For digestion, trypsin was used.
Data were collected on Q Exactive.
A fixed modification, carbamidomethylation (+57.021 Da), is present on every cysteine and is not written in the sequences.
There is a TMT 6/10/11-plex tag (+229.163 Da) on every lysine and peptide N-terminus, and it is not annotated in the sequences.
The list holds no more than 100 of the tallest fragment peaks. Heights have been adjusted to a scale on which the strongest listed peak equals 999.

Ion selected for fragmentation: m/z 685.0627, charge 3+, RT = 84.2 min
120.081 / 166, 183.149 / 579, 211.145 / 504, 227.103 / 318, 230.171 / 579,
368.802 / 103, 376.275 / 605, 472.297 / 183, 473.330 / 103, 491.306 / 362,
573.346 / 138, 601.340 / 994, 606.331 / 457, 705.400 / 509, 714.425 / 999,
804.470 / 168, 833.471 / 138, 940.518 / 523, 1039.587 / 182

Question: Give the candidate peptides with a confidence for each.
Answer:
1. IEEIPEVPLVVDDK	secure

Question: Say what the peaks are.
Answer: 714.425: b4; 601.340: b3; 376.275: y1; 183.149: internal IP-CO; 230.171: whole tag; 940.518: b6; 705.400: y4; 211.145: internal IP; 606.331: y3; 491.306: y2; 227.103: internal PE; 472.297: b2; 1039.587: b7; 804.470: y5; 573.346: a3

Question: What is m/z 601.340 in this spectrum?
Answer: The peak at m/z 601.340 comes from b3, that is, the first 3 residues (IEE), charge 1+.

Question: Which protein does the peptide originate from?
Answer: Ribosomal protein L4 (rpl4, Q7ZW95), residues 144 to 157.